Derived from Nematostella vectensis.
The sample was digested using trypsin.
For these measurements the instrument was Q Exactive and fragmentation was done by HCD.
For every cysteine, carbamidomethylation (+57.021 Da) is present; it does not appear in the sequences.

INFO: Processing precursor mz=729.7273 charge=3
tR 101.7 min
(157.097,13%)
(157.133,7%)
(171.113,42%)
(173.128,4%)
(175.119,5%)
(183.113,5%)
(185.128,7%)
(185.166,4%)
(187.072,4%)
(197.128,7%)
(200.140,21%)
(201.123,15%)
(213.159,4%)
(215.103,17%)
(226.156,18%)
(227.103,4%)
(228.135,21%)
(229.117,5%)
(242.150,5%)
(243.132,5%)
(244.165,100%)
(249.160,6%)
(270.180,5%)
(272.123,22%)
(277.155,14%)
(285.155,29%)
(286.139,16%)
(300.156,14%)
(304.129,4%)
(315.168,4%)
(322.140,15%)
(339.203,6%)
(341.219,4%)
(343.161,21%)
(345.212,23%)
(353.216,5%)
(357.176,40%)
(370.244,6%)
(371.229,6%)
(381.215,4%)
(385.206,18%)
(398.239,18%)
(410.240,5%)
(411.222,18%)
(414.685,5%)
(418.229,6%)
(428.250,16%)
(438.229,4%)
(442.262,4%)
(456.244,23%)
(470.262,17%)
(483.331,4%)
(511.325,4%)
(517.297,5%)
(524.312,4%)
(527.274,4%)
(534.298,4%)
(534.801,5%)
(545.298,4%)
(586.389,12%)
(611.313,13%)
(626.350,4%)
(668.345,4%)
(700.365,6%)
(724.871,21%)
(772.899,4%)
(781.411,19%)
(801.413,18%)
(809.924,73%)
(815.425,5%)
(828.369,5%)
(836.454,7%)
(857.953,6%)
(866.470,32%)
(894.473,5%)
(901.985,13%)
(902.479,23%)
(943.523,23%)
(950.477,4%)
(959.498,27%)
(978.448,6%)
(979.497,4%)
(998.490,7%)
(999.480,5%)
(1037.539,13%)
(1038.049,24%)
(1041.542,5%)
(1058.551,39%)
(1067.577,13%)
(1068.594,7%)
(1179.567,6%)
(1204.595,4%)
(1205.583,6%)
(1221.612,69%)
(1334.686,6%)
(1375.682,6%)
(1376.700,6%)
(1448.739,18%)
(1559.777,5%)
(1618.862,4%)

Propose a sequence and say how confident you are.
1. LGVDALGLNIYDQNDKLTPK | 99%

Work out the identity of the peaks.
157.10	GV internal
157.13	AL-CO internal
171.11	b2
185.13	AL internal
187.07	DA internal
200.14	LN-CO internal
215.10	VD internal
226.16	y2-H2O
228.14	LN internal
242.15	ALG internal
244.17	y2
249.16	IY-CO internal
270.18	b3
272.12	GVD internal
277.16	IY internal
285.16	GLN internal
286.14	VDA internal
300.16	DAL internal
341.22	LNI internal
343.16	GVDA internal
345.21	y3
357.18	DALG internal
385.21	b4
398.24	LGLN internal
428.25	a5
438.23	b5-H2O
456.24	b5
586.39	y5
611.31	y10^2
626.35	b7
724.87	y12^2
772.90	y13-NH3^2
781.41	y13^2
801.41	y14-NH3^2
809.92	y14^2
836.45	b9-NH3
857.95	y15-NH3^2
866.47	y15^2
901.99	y16^2
902.48	y16^2 isotope
943.52	y8
950.48	y17-H2O^2
959.50	y17^2
1037.54	y19^2
1038.05	y19^2 isotope
1058.55	y9
1204.60	y10-NH3
1221.61	y10
1334.69	y11
1448.74	y12
1618.86	y14

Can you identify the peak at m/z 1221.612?
For m/z 1221.612, the assignment is y10: the last 10 residues (YDQNDKLTPK), charge 1+.

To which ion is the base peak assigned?
You are looking at y2 at m/z 244.165, which corresponds to the last 2 residues (PK), charge 1+.

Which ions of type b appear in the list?
b2, b3, b4, b5 and b7.

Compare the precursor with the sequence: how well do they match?
That is an error of +0.8 ppm, since the calculated m/z is 729.7267.